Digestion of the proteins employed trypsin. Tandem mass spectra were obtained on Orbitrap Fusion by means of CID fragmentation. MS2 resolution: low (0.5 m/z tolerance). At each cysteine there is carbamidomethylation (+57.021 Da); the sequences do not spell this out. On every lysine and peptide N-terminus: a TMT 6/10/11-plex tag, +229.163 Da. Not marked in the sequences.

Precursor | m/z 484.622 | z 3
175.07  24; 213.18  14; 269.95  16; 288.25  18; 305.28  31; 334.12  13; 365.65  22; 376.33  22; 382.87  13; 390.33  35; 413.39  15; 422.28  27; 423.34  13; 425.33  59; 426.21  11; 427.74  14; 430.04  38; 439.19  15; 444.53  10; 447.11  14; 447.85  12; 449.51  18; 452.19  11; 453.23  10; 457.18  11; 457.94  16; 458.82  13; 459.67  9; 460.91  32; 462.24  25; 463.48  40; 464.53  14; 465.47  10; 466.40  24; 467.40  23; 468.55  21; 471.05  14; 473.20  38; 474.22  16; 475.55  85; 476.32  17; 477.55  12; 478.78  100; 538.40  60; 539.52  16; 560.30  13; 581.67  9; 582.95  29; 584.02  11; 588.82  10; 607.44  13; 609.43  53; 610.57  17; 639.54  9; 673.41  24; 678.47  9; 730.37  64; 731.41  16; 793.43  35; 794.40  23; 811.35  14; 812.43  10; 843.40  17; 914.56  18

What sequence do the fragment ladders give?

The neutral mass is 1450.844 Da for the 3+ precursor at m/z 484.622.

y series | from C-terminus | start H2O + H+ (19.018):
y1 175.07: +156.05 = R
y2 288.25: +113.18 = L/I
y3 425.33: +137.08 = H
y4 538.40: +113.07 = L/I
y5 609.43: +71.03 = A
From the final y ion to the full peptide (MH+): 842.42 = a stretch that the mass alone does not identify

b ions read from the N-terminal end; the starting point is a proton (1.007):
b 673.41: +672.40 = a stretch that the mass alone does not identify
b 730.37: +56.96 = G
b 914.56: +184.19 = perhaps A + L/I, or P + S (order unknown)

b 730.37 plus y 609.43 differs from the neutral mass plus two protons by 113.06 = L/I

What the steps support is [672.40]GLALHLR; they leave the rest open. Each L may be isoleucine.

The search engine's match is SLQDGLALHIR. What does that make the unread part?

672.40 = [+229.1629]-SLQD (calculated 672.365)
Calculated mass 1450.846 Da; observed 1450.844 Da.

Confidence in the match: 99%
Peak identities: 175.07 -> y1, 213.18 -> y3++, 288.25 -> y2, 305.28 -> y5++, 365.65 -> b5++, 390.33 -> y7++, 422.28 -> b6++, 425.33 -> y3, 426.21 -> y3 13C, 447.85 -> y8++, 457.94 -> b7++, 478.78 -> p-H2O+++, 538.40 -> y4, 539.52 -> y4 13C, 582.95 -> b9++, 609.43 -> y5, 610.57 -> y5 13C, 639.54 -> b10++, 673.41 -> b4, 730.37 -> b5, 731.41 -> b5 13C, 914.56 -> b7